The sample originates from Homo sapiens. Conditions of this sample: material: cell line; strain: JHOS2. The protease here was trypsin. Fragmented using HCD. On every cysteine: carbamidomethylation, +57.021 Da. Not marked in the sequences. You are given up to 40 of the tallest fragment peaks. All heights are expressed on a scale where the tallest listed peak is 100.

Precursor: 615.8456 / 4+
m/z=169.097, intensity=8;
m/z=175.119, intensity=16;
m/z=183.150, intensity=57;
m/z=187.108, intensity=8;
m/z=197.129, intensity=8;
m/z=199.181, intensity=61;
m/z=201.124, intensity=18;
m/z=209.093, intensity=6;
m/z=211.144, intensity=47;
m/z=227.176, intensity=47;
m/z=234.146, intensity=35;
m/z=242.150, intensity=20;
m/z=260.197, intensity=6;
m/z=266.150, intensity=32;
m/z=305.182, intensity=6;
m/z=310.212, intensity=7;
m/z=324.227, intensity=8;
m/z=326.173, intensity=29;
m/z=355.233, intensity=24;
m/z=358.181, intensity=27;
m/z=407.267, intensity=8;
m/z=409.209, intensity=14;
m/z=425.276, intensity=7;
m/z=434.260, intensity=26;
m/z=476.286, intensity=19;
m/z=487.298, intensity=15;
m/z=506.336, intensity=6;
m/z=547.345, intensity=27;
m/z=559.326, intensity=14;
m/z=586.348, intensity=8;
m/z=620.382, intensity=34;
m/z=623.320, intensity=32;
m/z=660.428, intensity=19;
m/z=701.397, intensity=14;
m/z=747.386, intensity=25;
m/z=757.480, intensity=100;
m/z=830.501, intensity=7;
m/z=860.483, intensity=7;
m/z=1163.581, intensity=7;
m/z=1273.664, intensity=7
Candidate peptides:
  LLQPPAPIM(ox)PLDTNWPLLTVSK: 90%
Molecular formula: C115H186N26O31S
Calculated mass: 2459.3498 Da
Share of listed intensity explained: 81%
Bonds covered: 10 of 21
Protein: Coatomer subunit alpha (COPA, P53621)
Location: 794-815
Peak annotations:
* 169.097 = int. PA
* 183.150 = int. PI-CO
* 187.108 = int. VS
* 199.181 = a2+
* 201.124 = int. TV
* 211.144 = int. PI
* 227.176 = b2+
* 234.146 = y2+
* 242.150 = int. LQ
* 266.150 = int. PPA
* 324.227 = int. PLL
* 326.173 = int. PLD
* 355.233 = b3+
* 358.181 = int. PIM(ox)
* 425.276 = int. PLLT
* 434.260 = y4+
* 476.286 = int. PPAPI
* 547.345 = y5+
* 620.382 = b6+
* 623.320 = int. PPAPIM(ox)
* 660.428 = y6+
* 757.480 = y7+
* 830.501 = b8+
* 1273.664 = y11+